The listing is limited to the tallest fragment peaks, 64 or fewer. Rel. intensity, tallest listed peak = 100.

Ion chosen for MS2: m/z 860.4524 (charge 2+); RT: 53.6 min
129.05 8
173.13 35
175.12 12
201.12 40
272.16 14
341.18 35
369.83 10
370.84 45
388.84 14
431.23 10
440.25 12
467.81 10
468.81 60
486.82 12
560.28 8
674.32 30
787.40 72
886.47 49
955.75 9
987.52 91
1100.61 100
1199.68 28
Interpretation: TVAFGSGLHGWAFTIR (prob. 0.85)
Calculated monoisotopic mass: 1718.8893 Da
Matched intensity: 27%
Taxon: Saccharomyces cerevisiae
Precursor neutral mass: 1718.890 Da
Specificity: one end was not made by the enzyme
Order taken from the database: T1-V2, F4-L8, H9-I15
Ion assignments:
- 987.52: y8
- 201.12: b2
- 173.13: a2
- 272.16: b3
- 175.12: y1

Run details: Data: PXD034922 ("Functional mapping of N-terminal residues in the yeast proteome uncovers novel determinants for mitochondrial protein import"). The biological material was derived from Saccharomyces cerevisiae. Experimental condition: strain: BY4741; material: cells; genotype: ARD1-protein A tagged; treatment: bait Ard1p (NatA); extract: IgG affinity purification of translating ribosomes (sel-TRAP). Proteins were cut into peptides with trypsin. For these measurements the instrument was Q Exactive and fragmentation was done by HCD.